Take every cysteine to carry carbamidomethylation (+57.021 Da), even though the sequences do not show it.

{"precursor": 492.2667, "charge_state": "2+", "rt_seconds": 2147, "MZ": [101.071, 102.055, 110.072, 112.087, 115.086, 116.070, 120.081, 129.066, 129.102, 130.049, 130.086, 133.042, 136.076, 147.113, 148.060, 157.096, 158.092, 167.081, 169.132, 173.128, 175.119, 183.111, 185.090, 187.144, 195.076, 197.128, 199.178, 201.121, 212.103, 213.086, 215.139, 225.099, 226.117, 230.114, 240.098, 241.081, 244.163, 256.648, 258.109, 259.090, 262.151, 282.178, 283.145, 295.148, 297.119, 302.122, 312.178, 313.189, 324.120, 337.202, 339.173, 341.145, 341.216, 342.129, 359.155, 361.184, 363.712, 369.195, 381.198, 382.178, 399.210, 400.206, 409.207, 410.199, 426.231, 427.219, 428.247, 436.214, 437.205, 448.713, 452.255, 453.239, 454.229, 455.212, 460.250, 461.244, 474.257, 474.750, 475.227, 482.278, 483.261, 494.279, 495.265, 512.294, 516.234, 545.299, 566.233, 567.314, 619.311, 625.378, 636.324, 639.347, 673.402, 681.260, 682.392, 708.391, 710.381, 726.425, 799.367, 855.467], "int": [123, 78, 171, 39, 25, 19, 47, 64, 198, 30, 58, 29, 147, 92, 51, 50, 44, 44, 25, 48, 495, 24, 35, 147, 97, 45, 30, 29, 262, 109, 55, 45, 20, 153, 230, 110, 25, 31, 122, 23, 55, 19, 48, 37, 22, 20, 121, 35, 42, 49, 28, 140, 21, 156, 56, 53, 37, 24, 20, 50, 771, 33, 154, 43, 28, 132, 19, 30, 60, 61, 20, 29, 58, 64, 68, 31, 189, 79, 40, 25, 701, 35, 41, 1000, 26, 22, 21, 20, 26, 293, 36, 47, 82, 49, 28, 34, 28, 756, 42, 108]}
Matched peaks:
* 175.119 = y1+
* 312.178 = y2+
* 399.210 = y3+
* 512.294 = y4+
* 256.648 = y4++
* 625.378 = y5+
* 313.189 = y5++
* 726.425 = y6+
* 363.712 = y6++
* 855.467 = y7+
* 258.109 = b2+
* 359.155 = b3+
* 158.092 = y1-NH3+
* 295.148 = y2-NH3+
* 381.198 = y3-H2O+
* 494.279 = y4-H2O+
* 495.265 = y4-NH3+
* 240.098 = b2-H2O+
* 241.081 = b2-NH3+
* 341.145 = b3-H2O+
* 342.129 = b3-NH3+
* 454.229 = b4-H2O+
* 455.212 = b4-NH3+
* 567.314 = b5-H2O+
* 101.071 = a1+
* 230.114 = a2+
* 483.261 = precursor-H2O++
* 173.128 = int IS-CO
* 183.111 = int IS-H2O
* 187.144 = int TI-CO
* 197.128 = int TI-H2O
* 201.121 = int IS
* 215.139 = int TI
* 225.099 = int SH
* 102.055 = imm. E
* 110.072 = imm. H
* 112.087 = imm. R-NH3
Peptide: QETIISHR
Reliability: secure
Chemical formula: C41H70N14O14 | Calculated mass: 982.5196 Da | Precursor mass error: -0.8 ppm | Bond coverage: 7 of 7 | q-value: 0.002 | Protein match: Low-density lipoprotein receptor-related protein 2 (Lrp2, A2ARV4) | Residues: 3263-3270 | Species: Mus musculus | Specificity: one end was not made by the enzyme

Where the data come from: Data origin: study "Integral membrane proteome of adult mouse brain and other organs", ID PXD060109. Species of origin: Mus musculus. Conditions of this sample: genotype: wild type; material: kidney; extract: integral membrane fraction (carbonate-extracted); time: adult. Enzyme: trypsin.